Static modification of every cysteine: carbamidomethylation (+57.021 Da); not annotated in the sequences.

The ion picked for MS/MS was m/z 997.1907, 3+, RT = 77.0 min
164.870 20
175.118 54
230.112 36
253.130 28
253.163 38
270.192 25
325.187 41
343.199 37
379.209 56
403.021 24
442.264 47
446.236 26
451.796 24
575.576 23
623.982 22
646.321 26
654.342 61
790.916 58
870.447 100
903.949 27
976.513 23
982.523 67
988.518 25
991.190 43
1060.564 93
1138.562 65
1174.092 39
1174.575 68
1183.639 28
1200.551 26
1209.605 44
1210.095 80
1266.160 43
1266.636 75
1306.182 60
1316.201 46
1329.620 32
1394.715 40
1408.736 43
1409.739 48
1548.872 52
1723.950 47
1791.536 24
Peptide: AASIVLAAGWSRPETATPPSRPPPAEGFR
Estimated confidence: 90%
Close rivals: none found
Molecular formula: C134H209N39O39; Monoisotopic mass: 2988.5570 Da; Precursor error: -2.2 ppm; Matched intensity: 58%; Bond coverage: 11 of 28; Neutral mass: 2988.550 Da; Order not shown by the fragments: A1-S3, L6-R12, P13-E14, T15-A16, P18-S20, P22-E26, G27-F28
Annotated peaks:
164.870 20 none
175.118 54 y1
230.112 36 b3
253.130 28 none
253.163 38 none
270.192 25 none
325.187 41 b4-H2O
343.199 37 b4
379.209 56 y3
403.021 24 none
442.264 47 b5
446.236 26 none
451.796 24 none
575.576 23 none
623.982 22 none
646.321 26 none
654.342 61 y12²⁺
790.916 58 y15²⁺
870.447 100 y8
903.949 27 y17²⁺
976.513 23 none
982.523 67 b20²⁺
988.518 25 none
991.190 43 precursor-H2O³⁺
1060.564 93 b21²⁺
1138.562 65 y21-NH3²⁺
1174.092 39 y22-NH3²⁺
1174.575 68 none
1183.639 28 b12
1200.551 26 none
1209.605 44 y23-NH3²⁺
1210.095 80 none
1266.160 43 y24-NH3²⁺
1266.636 75 none
1306.182 60 b26²⁺
1316.201 46 none
1329.620 32 none
1394.715 40 none
1408.736 43 y13
1409.739 48 b14
1548.872 52 none
1723.950 47 none
1791.536 24 none

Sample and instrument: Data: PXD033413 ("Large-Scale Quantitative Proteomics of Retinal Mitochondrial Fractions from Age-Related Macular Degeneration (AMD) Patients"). The sample was sourced from Homo sapiens. Sample conditions: material: retinal pigment epithelium, organelle-enriched fraction; clinical group: early AMD (Minnesota Grading System stage 2). The protease used was trypsin. Instrument: Orbitrap Fusion Lumos.